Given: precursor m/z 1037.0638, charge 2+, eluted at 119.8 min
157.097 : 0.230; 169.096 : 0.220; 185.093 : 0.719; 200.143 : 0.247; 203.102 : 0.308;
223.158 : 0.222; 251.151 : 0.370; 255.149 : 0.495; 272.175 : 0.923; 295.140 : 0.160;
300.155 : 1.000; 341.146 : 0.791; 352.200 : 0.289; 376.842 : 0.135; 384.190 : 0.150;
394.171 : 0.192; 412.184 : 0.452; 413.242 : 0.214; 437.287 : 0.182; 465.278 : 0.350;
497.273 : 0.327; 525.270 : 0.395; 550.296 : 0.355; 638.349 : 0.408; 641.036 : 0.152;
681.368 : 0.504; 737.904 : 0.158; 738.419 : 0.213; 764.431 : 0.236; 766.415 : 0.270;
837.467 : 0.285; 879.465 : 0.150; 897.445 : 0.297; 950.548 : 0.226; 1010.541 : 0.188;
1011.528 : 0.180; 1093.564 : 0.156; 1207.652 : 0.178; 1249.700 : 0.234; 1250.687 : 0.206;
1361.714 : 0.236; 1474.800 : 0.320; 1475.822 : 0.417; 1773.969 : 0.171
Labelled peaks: 203.10 is y2+ +SP | 300.16 is y3+ +P | 413.24 is y4+ +L | 550.30 is y5+ +H | 764.43 is y7+ +TI | 1249.70 is y11+ | 1773.97 is b16+ | 185.09 is y2-H2O+ | 766.42 is y14-NH3++ | 272.18 is a2+ | 341.15 is internal PAGD | 352.20 is internal TIH | 412.18 is internal PAGDA | 465.28 is internal ITIH | 525.27 is internal PAGDAL
Assignment: WLPAGDALLQMITIHLPSP (0.90)
Modifications: none | Molecular formula: C97H153N23O25S | Theoretical neutral mass: 2072.1129 Da | Precursor error: +0.1 ppm | Intensity explained: 48% | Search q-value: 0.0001 | Source protein: Elongation factor 2 (EEF2, P13639) | Protein positions: 343-361 | Neutral mass: 2072.113 Da | Peptide ends: one end was not made by the enzyme

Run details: The sample under study is from Homo sapiens. Sample conditions: strain: SGBS; material: differentiating adipocytes (cells); treatment: adipogenic differentiation; extract: acetyl-lysine immunoaffinity enriched peptides. The proteins were cleaved with trypsin. Run on Q Exactive HF.